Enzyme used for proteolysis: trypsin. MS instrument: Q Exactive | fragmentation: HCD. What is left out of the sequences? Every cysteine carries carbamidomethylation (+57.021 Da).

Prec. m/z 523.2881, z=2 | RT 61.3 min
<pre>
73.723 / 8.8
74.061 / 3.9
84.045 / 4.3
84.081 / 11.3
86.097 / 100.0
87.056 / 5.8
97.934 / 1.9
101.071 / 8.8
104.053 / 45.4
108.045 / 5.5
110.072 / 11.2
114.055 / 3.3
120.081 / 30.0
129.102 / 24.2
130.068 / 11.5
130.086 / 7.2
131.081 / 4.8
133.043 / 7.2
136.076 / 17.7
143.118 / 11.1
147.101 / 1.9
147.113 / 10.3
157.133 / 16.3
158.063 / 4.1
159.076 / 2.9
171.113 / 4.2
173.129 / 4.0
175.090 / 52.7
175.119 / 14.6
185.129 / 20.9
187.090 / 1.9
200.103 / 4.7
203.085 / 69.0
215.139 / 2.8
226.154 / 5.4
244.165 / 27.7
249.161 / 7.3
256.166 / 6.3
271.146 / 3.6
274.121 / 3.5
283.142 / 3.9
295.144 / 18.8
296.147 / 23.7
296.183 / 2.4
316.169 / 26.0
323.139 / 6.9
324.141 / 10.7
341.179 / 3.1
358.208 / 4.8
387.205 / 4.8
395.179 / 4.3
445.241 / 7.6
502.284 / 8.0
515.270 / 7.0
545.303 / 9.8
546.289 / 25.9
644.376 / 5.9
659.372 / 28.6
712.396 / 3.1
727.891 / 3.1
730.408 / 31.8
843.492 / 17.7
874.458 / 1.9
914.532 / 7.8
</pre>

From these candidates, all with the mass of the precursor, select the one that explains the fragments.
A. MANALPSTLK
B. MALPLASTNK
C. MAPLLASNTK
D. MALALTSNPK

D
Matched b and y ions by option: 4 for A, 6 for B, 4 for C and 12 for D.

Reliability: 0.99
Annotation: 74.061 is Imm-T, 84.081 is Imm-K-NH3, 86.097 is Imm-L/I, 87.056 is Imm-N, 104.053 is Imm-M, 129.102 is y1-H2O, 130.086 is y1-NH3, 147.113 is y1, 157.133 is internal AL-CO, 175.090 is a2, 185.129 is internal AL, 203.085 is b2, 215.139 is internal LT, 226.154 is y2-H2O, 244.165 is y2, 256.166 is internal ALA, 316.169 is b3, 341.179 is y3-NH3, 358.208 is y3, 387.205 is b4, 445.241 is y4, 546.289 is y5, 659.372 is y6, 712.396 is y7-H2O, 730.408 is y7, 843.492 is y8, 914.532 is y9